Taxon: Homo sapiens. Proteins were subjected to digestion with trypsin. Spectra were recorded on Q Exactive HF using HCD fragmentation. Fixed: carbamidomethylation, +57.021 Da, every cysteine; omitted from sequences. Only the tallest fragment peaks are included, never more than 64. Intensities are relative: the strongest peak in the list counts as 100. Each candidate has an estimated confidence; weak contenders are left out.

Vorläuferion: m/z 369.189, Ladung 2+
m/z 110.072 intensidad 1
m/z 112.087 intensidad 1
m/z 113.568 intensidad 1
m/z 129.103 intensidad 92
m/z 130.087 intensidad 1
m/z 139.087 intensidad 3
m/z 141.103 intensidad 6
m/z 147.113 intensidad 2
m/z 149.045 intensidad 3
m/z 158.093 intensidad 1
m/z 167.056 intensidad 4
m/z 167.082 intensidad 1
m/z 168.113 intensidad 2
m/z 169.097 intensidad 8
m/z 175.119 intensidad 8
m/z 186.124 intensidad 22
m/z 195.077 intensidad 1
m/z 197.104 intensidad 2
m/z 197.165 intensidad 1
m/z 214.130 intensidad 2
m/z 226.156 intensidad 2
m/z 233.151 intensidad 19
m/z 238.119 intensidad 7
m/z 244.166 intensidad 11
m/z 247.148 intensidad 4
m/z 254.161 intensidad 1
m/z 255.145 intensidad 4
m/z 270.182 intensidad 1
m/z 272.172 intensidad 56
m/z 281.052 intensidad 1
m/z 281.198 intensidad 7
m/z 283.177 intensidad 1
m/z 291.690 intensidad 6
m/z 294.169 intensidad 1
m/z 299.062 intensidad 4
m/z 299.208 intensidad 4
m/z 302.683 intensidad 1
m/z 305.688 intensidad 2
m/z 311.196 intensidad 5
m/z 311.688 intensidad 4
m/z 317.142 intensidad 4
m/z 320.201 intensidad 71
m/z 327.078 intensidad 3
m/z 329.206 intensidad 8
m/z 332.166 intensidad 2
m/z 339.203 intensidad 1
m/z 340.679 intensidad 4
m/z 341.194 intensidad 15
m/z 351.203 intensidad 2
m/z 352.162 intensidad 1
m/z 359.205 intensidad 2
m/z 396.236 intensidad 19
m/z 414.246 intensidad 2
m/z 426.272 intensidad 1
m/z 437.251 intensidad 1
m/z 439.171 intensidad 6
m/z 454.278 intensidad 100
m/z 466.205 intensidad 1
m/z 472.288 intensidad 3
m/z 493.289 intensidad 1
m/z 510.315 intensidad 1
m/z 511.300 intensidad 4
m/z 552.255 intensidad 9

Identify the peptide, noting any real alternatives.
1. SHGPSPR (confidence 85%)

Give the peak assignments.
y2 272.172
y3-H2O 341.194
y1 175.119
y2-NH3 255.145
y3 359.205
a2 197.104
b5 466.205
R-NH3 immonium 112.087
y2-H2O 254.161
y1-NH3 158.093
H immonium 110.072

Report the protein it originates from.
Pikachurin (EGFLAM, Q63HQ2), residues 221 to 227; number of other genes with the same peptide: 1.

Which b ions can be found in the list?
b5.